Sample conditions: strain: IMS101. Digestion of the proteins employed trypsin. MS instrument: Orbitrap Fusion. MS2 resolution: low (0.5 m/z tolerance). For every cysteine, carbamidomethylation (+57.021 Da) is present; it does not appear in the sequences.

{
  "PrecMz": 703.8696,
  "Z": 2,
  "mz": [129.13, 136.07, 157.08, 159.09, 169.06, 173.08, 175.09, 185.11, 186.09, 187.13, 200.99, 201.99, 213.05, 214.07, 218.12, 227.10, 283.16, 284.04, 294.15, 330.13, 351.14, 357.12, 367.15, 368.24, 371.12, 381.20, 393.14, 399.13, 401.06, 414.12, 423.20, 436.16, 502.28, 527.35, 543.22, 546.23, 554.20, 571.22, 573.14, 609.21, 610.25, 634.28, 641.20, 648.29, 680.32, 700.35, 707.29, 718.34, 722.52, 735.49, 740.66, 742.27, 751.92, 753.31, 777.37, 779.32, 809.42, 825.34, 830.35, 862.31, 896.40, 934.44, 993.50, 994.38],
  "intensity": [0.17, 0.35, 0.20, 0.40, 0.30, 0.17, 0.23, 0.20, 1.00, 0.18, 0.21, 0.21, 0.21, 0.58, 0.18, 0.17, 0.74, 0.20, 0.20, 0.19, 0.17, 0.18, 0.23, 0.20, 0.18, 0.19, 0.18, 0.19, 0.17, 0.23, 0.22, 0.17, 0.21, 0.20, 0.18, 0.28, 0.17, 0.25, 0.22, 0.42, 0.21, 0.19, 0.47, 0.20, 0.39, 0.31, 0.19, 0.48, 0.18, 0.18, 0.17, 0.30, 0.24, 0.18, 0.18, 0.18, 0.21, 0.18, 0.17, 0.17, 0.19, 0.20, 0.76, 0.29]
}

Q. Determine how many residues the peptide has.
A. Length: 12 residues.

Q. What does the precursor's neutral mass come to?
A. 1405.725 Da = 2 × (m/z − 1.00728).

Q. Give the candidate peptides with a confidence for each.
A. NVSLPSSIWEFK (99%)

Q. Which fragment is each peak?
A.
y2	294.15
y3	423.20
y4	609.21
y6	809.42
y7	896.40
y8	993.50
b2	214.07
b4	414.12
y1-H2O	129.13
b3-H2O	283.16
a2	186.09
Imm-W	159.09
y4 13C	610.25
y8 13C	994.38

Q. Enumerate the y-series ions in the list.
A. y2, y3, y4, y6, y7 and y8.

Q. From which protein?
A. Deoxyribodipyrimidine photolyase-related protein (Tery_3925, Q10XR7), residues 183 to 194.

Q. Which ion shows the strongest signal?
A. Peak at m/z 186.09, assigned a2: the first 2 residues (NV), charge 1+, minus CO.

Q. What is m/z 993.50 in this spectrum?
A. The peak at m/z 993.50 is assigned to y8, which represents the last 8 residues (PSSIWEFK), charge 1+.